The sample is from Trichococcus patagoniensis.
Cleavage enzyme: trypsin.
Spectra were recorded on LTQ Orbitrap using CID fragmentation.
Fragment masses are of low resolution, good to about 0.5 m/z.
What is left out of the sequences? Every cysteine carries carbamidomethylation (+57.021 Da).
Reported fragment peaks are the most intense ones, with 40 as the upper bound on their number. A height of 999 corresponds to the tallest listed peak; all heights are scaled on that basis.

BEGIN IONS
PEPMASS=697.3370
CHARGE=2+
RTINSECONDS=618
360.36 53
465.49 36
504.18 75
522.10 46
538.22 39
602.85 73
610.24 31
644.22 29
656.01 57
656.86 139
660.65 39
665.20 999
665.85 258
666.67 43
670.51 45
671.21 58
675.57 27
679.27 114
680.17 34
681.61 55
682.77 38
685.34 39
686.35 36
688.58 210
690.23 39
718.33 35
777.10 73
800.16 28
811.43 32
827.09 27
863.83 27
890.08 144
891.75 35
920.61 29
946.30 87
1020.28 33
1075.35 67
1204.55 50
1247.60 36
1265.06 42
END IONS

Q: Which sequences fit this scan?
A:
1. (ac)-M(ox)EETNNIKQTK (confidence 0.99)

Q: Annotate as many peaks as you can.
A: 504.18 -> y(4) | 538.22 -> y(9)^2+ | 602.85 -> y(10)^2+ | 777.10 -> b(6) | 890.08 -> b(7) | 946.30 -> y(8) | 1075.35 -> y(9) | 1204.55 -> y(10)

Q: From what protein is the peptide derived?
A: Putative membrane-anchored protein (C8U37_1138, A0A2T5III2), residues 1 to 11.